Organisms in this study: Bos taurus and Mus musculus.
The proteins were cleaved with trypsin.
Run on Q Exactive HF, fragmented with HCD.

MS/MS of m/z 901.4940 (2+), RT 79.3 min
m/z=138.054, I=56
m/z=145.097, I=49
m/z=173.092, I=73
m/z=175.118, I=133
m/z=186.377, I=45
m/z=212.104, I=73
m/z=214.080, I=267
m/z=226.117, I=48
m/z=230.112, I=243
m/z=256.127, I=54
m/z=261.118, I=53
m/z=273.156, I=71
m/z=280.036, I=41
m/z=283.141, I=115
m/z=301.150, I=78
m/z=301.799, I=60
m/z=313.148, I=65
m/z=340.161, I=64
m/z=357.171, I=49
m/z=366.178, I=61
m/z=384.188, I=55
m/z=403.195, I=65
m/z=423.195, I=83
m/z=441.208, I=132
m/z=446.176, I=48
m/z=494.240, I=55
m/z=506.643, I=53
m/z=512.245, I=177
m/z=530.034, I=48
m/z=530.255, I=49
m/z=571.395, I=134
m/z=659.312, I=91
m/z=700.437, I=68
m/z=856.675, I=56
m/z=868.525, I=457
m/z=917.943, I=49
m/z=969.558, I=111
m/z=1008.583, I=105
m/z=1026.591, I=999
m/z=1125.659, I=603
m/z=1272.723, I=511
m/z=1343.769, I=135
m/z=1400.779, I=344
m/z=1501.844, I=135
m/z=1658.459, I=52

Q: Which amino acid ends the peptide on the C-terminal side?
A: It is arginine (R).

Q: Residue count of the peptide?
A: It has 19 residues.

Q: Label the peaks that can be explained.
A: 175.12 = y1, 571.40 = y5, 700.44 = y6, 868.53 = y8, 969.56 = y9, 1026.59 = y10, 1125.66 = y11, 1272.72 = y12, 1343.77 = y13, 1400.78 = y14, 1501.84 = y15, 173.09 = b2, 230.11 = b3, 301.15 = b4, 530.26 = b7, 1008.58 = y10-H2O, 212.10 = b3-H2O, 283.14 = b4-H2O, 384.19 = b5-H2O, 441.21 = b6-H2O, 512.25 = b7-H2O, 659.31 = b8-H2O, 145.10 = a2, 273.16 = a4, 256.13 = int. GTP

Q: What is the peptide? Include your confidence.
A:
1. TAGATGAFVGTPAEVALIR | 99%

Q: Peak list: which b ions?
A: b2, b3, b4 and b7.

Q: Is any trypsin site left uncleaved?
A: No site was missed.

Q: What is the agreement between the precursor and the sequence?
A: Calculation gives m/z 901.4940, hence an error of 0.0 ppm.

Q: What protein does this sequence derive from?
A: Mitochondrial 2-oxoglutarate/malate carrier protein (SLC25A11, P22292, Bos taurus), residues 128 to 146; it is shared, with other genes numbering 1.